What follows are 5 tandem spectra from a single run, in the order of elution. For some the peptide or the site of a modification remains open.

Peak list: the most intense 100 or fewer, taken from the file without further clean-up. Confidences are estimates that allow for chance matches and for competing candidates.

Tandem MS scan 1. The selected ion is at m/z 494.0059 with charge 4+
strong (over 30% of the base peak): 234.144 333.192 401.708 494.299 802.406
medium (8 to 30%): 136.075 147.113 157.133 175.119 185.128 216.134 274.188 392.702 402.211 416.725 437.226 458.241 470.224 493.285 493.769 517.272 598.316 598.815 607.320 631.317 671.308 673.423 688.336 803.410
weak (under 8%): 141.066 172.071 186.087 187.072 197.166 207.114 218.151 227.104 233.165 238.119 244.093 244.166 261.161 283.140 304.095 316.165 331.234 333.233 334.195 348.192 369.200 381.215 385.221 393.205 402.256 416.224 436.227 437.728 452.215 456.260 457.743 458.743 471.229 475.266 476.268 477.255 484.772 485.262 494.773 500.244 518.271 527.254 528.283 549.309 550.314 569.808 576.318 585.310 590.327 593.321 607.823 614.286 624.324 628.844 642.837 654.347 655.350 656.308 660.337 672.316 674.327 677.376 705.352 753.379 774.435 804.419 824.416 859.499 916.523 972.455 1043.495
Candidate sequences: {"KIGAGYIAHGSTGAGNDQVR picked at isotope +1": "99%"}
Explained intensity: 21%
Ion assignments:
* 175.119 = y1 +R
* 274.188 = y2 +V
* 517.272 = y4 +DQ
* 631.317 = y5 +N
* 316.165 = y5++
* 688.336 = y6 +G
* 590.327 = b6
* 456.260 = b9++ +IAH
* 484.772 = b10++ +G
* 528.283 = b11++ +S
* 607.320 = b13++ +TG
* 642.837 = b14++ +A
* 385.221 = y3-NH3
* 500.244 = y4-NH3
* 614.286 = y5-NH3
* 671.308 = y6-NH3
* 1043.495 = y11-H2O
* 569.808 = b12-H2O++
* 598.316 = b13-H2O++
* 186.087 = int. GAG
* 348.192 = int. YIA
* 136.075 = immonium Y
* 518.271 = y4 M+1
* 598.815 = b13-H2O++ M+1
* 607.823 = b13++ M+1
* 672.316 = y6-NH3 M+1

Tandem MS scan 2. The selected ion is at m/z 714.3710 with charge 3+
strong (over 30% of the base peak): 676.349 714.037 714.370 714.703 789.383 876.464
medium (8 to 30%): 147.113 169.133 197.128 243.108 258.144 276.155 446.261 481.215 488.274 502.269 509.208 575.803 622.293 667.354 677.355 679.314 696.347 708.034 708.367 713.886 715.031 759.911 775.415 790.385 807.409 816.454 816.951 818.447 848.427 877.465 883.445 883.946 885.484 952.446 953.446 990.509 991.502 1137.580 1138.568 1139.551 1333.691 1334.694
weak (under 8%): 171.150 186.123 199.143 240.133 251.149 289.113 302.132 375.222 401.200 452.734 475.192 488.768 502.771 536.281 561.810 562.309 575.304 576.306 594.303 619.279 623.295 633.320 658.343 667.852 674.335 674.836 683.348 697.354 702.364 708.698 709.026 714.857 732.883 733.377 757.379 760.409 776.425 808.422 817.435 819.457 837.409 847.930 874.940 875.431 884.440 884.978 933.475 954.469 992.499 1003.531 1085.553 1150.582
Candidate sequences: {"GGQEHLGKPVFNTVTEAVEK picked at isotope +1": "99%"}
Explained intensity: 72%
Ion assignments:
* 147.113 = y1 +K
* 276.155 = y2 +E
* 375.222 = y3 +V
* 446.261 = y4 +A
* 575.304 = y5 +E
* 676.349 = y6 +T
* 775.415 = y7 +V
* 876.464 = y8 +T
* 990.509 = y9 +N
* 1137.580 = y10 +F
* 1333.691 = y12 +PV
* 667.354 = y12++
* 759.911 = y14++ +GK
* 816.454 = y15++ +L
* 884.978 = y16++ +H
* 243.108 = b3 +GGQ
* 509.208 = b5 +EH
* 622.293 = b6 +L
* 679.314 = b7 +G
* 807.409 = b8 +K
* 452.734 = b9++ +P
* 1003.531 = b10 +V
* 502.269 = b10++
* 575.803 = b11++ +F
* 683.348 = b13++ +NT
* 732.883 = b14++ +V
* 847.930 = b16++ +TE
* 883.445 = b17++ +A
* 258.144 = y2-H2O
* 658.343 = y6-H2O
* 674.836 = b13-NH3++
* 874.940 = b17-NH3++
* 481.215 = a5
* 708.034 = precursor-H2O+++
* 708.367 = precursor-NH3+++
* 714.037 = precursor+++
* 169.133 = int. PV-CO
* 186.123 = int. GK
* 197.128 = int. PV
* 251.149 = int. HL
* 302.132 = int. TEA
* 401.200 = int. VTEA
* 502.771 = b10++ M+1
* 576.306 = b11++ M+1
* 623.295 = b6 M+1
* 667.852 = y12++ M+1
* 677.355 = y6 M+1
* 708.698 = precursor-NH3+++ M+1
* 709.026 = precursor-NH3+++ M+2
* 714.370 = precursor+++ M+1
* 714.703 = precursor+++ M+2
* 715.031 = precursor+++ M+3
* 760.409 = y14++ M+1
* 776.425 = y7 M+1
* 816.951 = y15++ M+1
* 848.427 = b16++ M+1
* 877.465 = y8 M+1
* 883.946 = b17++ M+1
* 884.440 = b17++ M+2
* 885.484 = y16++ M+1
* 1334.694 = y12 M+1

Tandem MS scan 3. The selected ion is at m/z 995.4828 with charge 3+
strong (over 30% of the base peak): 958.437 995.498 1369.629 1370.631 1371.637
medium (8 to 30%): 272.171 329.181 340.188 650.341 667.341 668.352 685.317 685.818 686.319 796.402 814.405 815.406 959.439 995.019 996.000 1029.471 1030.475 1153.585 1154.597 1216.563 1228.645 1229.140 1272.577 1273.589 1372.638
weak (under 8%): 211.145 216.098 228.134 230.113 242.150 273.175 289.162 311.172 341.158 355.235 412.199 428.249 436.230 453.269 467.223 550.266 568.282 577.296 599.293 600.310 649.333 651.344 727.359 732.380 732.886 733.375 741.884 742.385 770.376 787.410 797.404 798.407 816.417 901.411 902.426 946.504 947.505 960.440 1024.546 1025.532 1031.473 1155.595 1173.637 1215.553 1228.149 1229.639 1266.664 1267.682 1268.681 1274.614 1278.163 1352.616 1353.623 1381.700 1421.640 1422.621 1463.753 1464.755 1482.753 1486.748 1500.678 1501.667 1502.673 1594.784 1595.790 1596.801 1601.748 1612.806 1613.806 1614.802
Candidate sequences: {"IDHTTVFPLELNTMPGWAGSSQYFNR picked at isotope +3": "80%", "IDHTTVFPLELN[Deamidated]TMPGWAGSSQYFNR picked at isotope +2": "20%"}
A deamidated peptide is hard to tell from a heavier isotope of the unmodified one.
Ion assignments for the leading candidate:
* 289.162 = y2 +NR
* 436.230 = y3 +F
* 599.293 = y4 +Y
* 727.359 = y5 +Q
* 901.411 = y7 +SS
* 958.437 = y8 +G
* 1029.471 = y9 +A
* 1215.553 = y10 +W
* 1272.577 = y11 +G
* 1369.629 = y12 +P
* 685.317 = y12++
* 1500.678 = y13 +M
* 467.223 = b4
* 667.341 = b6 +TV
* 814.405 = b7 +F
* 1024.546 = b9 +PL
* 1153.585 = b10 +E
* 577.296 = b10++
* 1266.664 = b11 +L
* 1612.806 = b14 +NTM
* 1273.589 = b23++
* 1352.616 = y12-NH3
* 550.266 = b5-H2O
* 649.333 = b6-H2O
* 796.402 = b7-H2O
* 1463.753 = b13-H2O
* 1464.755 = b13-NH3
* 732.380 = b13-H2O++
* 1594.784 = b14-H2O
* 1595.790 = b14-NH3
* 211.145 = int. PL
* 216.098 = int. NT
* 228.134 = int. LN
* 311.172 = int. LNT-H2O
* 329.181 = int. LNT
* 340.188 = int. PLE
* 341.158 = int. PGW
* 412.199 = int. PGWA
* 453.269 = int. PLEL
* 650.341 = b6-H2O M+1
* 651.344 = b6-H2O M+2
* 685.818 = y12++ M+1
* 686.319 = y12++ M+2
* 732.886 = b13-H2O++ M+1
* 797.404 = b7-H2O M+1
* 798.407 = b7-H2O M+2
* 815.406 = b7 M+1
* 959.439 = y8 M+1
* 960.440 = y8 M+2
* 1030.475 = y9 M+1
* 1031.473 = y9 M+2
* 1154.597 = b10 M+1
* 1155.595 = b10 M+2
* 1216.563 = y10 M+1
* 1353.623 = y12-NH3 M+1
* 1370.631 = y12 M+1
* 1371.637 = y12 M+2
* 1372.638 = y12 M+3
* 1596.801 = b14-NH3 M+1
* 1613.806 = b14 M+1
* 1614.802 = b14 M+2

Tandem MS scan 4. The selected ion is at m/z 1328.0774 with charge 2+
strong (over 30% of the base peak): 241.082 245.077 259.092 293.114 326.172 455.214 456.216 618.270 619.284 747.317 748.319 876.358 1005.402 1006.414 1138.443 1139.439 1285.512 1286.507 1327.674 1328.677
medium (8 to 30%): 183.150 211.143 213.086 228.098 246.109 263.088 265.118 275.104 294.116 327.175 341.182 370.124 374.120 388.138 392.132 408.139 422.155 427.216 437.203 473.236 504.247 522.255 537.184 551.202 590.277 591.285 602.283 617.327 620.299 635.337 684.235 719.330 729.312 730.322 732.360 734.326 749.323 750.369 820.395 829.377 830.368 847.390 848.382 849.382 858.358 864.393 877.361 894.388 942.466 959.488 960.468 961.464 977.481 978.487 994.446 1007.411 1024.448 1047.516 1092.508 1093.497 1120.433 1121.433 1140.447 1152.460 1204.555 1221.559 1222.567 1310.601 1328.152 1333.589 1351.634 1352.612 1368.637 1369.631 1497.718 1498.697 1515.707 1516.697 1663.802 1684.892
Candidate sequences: {"TGSLYLDNLDEFFPLDEYEEED picked at isotope +2": "99%"}
Explained intensity: 55%
Ion assignments:
* 263.088 = y2 +ED
* 392.132 = y3 +E
* 684.235 = y5 +YE
* 1138.443 = y9
* 1285.512 = y10 +F
* 246.109 = b3 +TGS
* 522.255 = b5 +LY
* 635.337 = b6 +L
* 750.369 = b7 +D
* 864.393 = b8 +N
* 977.481 = b9 +L
* 1092.508 = b10 +D
* 1221.559 = b11 +E
* 1368.637 = b12 +F
* 1515.707 = b13 +F
* 245.077 = y2-H2O
* 374.120 = y3-H2O
* 1120.433 = y9-H2O
* 228.098 = b3-H2O
* 341.182 = b4-H2O
* 504.247 = b5-H2O
* 617.327 = b6-H2O
* 732.360 = b7-H2O
* 847.390 = b8-NH3
* 959.488 = b9-H2O
* 960.468 = b9-NH3
* 1204.555 = b11-NH3
* 1497.718 = b13-H2O
* 1498.697 = b13-NH3
* 326.172 = int. PLD
* 370.124 = int. EEE-H2O
* 388.138 = int. EEE
* 408.139 = int. DEY
* 422.155 = int. EYE
* 455.214 = int. PLDE
* 473.236 = int. FPLD
* 537.184 = int. DEYE
* 551.202 = int. EYEE
* 747.317 = int. PLDEYE
* 327.175 = int. PLD M+1
* 456.216 = int. PLDE M+1
* 748.319 = int. PLDEYE M+1
* 749.323 = int. PLDEYE M+2
* 961.464 = b9-NH3 M+1
* 978.487 = b9 M+1
* 1121.433 = y9-H2O M+1
* 1139.439 = y9 M+1
* 1140.447 = y9 M+2
* 1222.567 = b11 M+1
* 1286.507 = y10 M+1
* 1369.631 = b12 M+1

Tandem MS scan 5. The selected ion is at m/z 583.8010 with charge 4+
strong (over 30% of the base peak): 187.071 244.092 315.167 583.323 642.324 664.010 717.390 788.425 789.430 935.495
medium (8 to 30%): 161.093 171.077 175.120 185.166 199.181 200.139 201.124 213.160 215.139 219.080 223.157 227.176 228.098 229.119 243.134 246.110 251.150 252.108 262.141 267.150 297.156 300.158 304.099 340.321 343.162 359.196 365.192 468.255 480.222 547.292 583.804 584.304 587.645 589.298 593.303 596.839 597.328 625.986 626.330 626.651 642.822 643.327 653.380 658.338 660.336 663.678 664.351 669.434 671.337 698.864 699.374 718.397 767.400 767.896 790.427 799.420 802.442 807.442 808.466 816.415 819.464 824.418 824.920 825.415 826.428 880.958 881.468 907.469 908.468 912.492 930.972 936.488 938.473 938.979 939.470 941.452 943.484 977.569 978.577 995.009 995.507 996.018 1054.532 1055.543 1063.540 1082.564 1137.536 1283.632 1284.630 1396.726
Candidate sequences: {"GEGVLDINHISNFFAGIREDK picked at isotope +1": "99%"}
Explained intensity: 58%
Ion assignments:
* 262.141 = y2 +DK
* 547.292 = y4 +RE
* 717.390 = y6 +GI
* 359.196 = y6++
* 788.425 = y7 +A
* 935.495 = y8 +F
* 468.255 = y8++
* 1082.564 = y9 +F
* 1283.632 = y11 +SN
* 642.324 = y11++
* 1396.726 = y12 +I
* 698.864 = y12++
* 767.400 = y13++ +H
* 824.418 = y14++ +N
* 880.958 = y15++ +I
* 587.645 = y15+++
* 938.473 = y16++ +D
* 625.986 = y16+++
* 995.009 = y17++ +L
* 663.678 = y17+++
* 187.071 = b2 +GE
* 244.092 = b3 +G
* 343.162 = b4 +V
* 699.374 = y6-H2O
* 315.167 = a4
* 185.166 = int. VL-CO
* 201.124 = int. IS
* 213.160 = int. VL
* 223.157 = int. HI-CO
* 229.119 = int. LD
* 251.150 = int. HI
* 252.108 = int. NH
* 365.192 = int. INH
* 480.222 = int. DINH
* 642.822 = y11++ M+1
* 643.327 = y11++ M+2
* 664.010 = y17+++ M+1
* 718.397 = y6 M+1
* 767.896 = y13++ M+1
* 789.430 = y7 M+1
* 790.427 = y7 M+2
* 824.920 = y14++ M+1
* 825.415 = y14++ M+2
* 881.468 = y15++ M+1
* 938.979 = y16++ M+1
* 995.507 = y17++ M+1
* 1284.630 = y11 M+1

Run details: Source species: Maribacter sp. MAR_2009_72. Sample conditions: strain: MAR_2009_72 (DSM 29384); material: cells; medium: HaHa_100V with 0.3 g/L casamino acids; treatment: galactose; dose: 2 g/L; time: harvest at OD600 0.25. Protease for the digest: trypsin. The peptide ions were fragmented by HCD; the mass spectrometer was Q Exactive HF.